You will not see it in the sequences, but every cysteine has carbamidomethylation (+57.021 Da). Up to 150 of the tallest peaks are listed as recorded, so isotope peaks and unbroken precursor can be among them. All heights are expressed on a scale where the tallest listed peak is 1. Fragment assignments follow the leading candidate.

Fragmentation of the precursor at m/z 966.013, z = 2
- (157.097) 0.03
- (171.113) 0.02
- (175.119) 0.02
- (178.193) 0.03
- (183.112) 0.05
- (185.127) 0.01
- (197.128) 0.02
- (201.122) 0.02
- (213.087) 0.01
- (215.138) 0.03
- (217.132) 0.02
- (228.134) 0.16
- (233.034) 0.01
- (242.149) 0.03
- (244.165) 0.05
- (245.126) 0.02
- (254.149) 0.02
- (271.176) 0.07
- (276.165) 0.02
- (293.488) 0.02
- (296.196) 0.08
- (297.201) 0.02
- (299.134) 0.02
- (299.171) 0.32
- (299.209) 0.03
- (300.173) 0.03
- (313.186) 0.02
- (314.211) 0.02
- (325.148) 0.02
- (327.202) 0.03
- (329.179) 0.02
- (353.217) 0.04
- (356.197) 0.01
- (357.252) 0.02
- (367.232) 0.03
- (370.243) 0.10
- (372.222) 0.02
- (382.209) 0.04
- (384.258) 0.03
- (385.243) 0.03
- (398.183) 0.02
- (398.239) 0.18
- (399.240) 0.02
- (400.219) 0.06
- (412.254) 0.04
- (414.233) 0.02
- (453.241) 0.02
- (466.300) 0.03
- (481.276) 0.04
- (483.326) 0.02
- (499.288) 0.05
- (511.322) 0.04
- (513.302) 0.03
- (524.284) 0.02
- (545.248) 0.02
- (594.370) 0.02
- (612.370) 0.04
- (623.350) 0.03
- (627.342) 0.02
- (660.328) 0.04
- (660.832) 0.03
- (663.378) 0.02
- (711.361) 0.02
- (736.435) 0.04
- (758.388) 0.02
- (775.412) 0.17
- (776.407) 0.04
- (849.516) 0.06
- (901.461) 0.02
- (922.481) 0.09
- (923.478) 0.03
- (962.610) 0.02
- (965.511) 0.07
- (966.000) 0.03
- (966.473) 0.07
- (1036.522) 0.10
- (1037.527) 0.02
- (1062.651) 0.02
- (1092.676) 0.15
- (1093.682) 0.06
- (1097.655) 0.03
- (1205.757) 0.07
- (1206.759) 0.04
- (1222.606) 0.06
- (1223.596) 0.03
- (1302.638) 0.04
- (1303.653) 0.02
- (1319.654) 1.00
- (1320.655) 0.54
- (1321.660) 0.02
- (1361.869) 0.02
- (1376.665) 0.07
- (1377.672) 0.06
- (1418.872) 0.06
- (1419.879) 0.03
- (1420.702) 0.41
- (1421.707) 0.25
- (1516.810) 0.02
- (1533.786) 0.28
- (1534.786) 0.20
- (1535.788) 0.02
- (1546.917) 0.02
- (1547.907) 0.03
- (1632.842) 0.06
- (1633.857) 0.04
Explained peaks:
175.119: y1
276.165: y2
775.412: y7
922.481: y8
1036.522: y9
1222.606: y10
1319.654: y11
660.328: y11²⁺
1420.702: y12
1533.786: y13
1632.842: y14
157.097: b2
228.134: b3
299.171: b4
398.239: b5
511.322: b6
612.370: b7
372.222: y3-NH3
758.388: y7-NH3
1302.638: y11-NH3
271.176: a4
370.243: a5
483.326: a6
171.113: VA internal
197.128: IT-H2O internal
215.138: IT internal
217.132: FP-CO internal
242.149: VAA internal
245.126: FP internal
385.243: AVIT internal
398.183: PWN internal
545.248: PWNF internal
300.173: b4+i
399.240: b5+i
660.832: y11²⁺+i
923.478: y8+i
1037.527: y9+i
1320.655: y11+i
1321.660: y11+2i
1421.707: y12+i
1534.786: y13+i
1535.788: y13+2i
1633.857: y14+i
Sequence: GVAAVITPWNFPSAMITR (99%)
Mods: none | Molecular formula: C89H139N23O23S | Calculated mass: 1930.0135 Da | Protein match: Succinate-semialdehyde dehydrogenase, mitochondrial (ALDH5A1, P51649) | Residues: 196-213 | Protein's organism: Homo sapiens | Measured neutral mass: 1930.011 Da | Cleavage: one end was not made by the enzyme | Residues the ladder does not order: G1-V2, P12-I16

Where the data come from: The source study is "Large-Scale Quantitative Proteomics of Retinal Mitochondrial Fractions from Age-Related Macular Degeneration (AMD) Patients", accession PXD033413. Taxonomy: Homo sapiens. The sample: material: retinal pigment epithelium, organelle-enriched fraction; clinical group: no AMD (Minnesota Grading System stage 1). The proteins were cleaved with trypsin. Measurements were performed with Orbitrap Fusion Lumos as the instrument.